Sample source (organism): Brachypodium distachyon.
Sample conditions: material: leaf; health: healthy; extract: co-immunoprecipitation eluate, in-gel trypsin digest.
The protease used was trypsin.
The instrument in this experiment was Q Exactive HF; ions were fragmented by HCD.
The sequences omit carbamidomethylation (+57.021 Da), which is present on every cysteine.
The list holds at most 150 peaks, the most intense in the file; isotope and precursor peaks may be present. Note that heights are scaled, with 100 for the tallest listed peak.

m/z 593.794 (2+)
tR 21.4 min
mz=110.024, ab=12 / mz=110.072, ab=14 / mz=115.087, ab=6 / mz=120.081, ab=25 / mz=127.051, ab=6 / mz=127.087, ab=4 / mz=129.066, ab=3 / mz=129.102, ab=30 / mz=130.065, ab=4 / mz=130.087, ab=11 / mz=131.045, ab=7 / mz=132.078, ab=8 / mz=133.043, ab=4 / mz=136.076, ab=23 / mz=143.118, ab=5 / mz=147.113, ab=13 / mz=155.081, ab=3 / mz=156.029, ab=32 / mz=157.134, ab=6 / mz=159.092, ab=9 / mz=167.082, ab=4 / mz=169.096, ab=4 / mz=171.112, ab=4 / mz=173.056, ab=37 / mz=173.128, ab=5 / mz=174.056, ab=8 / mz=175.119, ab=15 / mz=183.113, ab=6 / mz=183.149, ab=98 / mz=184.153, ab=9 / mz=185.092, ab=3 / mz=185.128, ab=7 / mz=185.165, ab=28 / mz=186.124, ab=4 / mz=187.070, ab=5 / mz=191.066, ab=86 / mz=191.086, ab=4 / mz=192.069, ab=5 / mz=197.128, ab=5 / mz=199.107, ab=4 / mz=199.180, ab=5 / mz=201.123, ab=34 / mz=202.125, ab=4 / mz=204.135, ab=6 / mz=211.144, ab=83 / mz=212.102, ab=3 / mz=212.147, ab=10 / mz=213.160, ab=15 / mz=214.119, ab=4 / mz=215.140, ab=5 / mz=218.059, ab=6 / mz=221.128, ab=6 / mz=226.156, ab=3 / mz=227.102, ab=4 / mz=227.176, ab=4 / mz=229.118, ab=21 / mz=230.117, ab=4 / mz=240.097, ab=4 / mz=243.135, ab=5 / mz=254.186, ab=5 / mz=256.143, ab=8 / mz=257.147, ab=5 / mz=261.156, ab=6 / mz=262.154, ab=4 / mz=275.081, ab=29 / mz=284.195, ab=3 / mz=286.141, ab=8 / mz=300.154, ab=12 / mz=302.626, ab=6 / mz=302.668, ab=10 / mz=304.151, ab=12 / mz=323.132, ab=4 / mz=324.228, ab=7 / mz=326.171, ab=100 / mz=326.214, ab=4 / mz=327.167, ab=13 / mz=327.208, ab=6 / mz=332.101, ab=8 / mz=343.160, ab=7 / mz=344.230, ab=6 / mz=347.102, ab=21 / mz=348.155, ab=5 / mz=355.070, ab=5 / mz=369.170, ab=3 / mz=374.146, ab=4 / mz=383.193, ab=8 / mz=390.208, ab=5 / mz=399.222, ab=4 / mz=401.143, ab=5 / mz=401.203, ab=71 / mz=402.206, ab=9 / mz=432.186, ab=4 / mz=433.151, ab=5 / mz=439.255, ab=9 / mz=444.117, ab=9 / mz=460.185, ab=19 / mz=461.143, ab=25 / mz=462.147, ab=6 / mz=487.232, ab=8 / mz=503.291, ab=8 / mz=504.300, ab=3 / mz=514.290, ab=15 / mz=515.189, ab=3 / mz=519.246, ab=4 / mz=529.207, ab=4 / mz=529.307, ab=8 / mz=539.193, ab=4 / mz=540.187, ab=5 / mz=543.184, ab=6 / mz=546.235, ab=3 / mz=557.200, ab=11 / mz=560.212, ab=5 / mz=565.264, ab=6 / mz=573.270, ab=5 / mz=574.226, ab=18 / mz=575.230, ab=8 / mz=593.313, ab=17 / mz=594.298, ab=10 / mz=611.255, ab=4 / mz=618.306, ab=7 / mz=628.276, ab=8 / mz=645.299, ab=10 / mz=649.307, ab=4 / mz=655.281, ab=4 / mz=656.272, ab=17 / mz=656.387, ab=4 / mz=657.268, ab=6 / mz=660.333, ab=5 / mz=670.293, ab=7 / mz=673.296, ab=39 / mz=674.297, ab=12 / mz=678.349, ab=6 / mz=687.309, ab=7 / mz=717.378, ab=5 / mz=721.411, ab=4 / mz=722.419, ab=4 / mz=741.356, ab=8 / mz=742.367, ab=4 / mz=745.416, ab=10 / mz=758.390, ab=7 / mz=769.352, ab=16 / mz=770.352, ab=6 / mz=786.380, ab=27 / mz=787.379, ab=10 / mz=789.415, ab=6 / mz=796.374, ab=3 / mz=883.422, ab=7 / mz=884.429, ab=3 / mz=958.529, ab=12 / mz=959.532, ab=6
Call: IVNCGELPLDG (confidence 0.99)
Calculated mass: 1185.5700 Da; Cleavages seen: 6 of 10; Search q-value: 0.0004; Protein match: Peptidyl-prolyl cis-trans isomerase (LOC100838780, I1HEN6); Residues: 229-239
Labelled peaks:
- 191.066: y2
- 304.151: y3
- 401.203: y4
- 514.290: y5
- 213.160: b2
- 487.232: b4
- 673.296: b6
- 786.380: b7
- 173.056: y2-18
- 286.141: y3-18
- 383.193: y4-18
- 655.281: b6-18
- 656.272: b6-17
- 769.352: b7-17
- 185.165: a2
- 645.299: a6
- 758.390: a7
- 300.154: int. GEL
- 324.228: int. LPL
- 326.171: int. PLD
- 332.101: int. NCG
- 347.102: int. CGE
- 439.255: int. LPLD
- 460.185: int. CGEL
- 461.143: int. NCGE
- 133.043: imm(C(cam))
- 192.069: y2 M+1
- 402.206: y4 M+1
- 462.147: int. NCGE M+1
- 674.297: b6 M+1
- 770.352: b7-17 M+1
- 787.379: b7 M+1